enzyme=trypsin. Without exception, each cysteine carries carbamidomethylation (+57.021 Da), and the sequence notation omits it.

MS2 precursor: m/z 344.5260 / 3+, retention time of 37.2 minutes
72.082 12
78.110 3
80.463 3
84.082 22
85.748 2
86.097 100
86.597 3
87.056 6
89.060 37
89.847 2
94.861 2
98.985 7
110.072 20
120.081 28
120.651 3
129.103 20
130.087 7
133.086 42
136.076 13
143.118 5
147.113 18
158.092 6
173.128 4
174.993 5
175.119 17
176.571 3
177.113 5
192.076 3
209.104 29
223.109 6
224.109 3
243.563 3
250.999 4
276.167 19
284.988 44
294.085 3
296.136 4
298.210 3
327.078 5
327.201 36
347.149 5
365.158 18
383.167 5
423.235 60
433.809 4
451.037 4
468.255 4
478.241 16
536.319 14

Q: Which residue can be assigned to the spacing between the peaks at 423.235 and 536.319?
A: That is a gap of 113.084, so it matches leucine or isoleucine (L/I) (residue mass 113.084).

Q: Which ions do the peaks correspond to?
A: 175.119: y1; 276.167: y2; 423.235: y3; 536.319: y4; 209.104: b2; 296.136: b3; 383.167: b4; 158.092: y1-NH3; 365.158: b4-H2O; 478.241: b5-H2O; 86.097: immonium L/I; 110.072: immonium H; 120.081: immonium F

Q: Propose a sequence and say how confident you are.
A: {"AHSSILFTR": "confident, 99%"}

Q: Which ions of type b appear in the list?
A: b2, b3 and b4.

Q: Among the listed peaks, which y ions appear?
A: y1, y2, y3 and y4.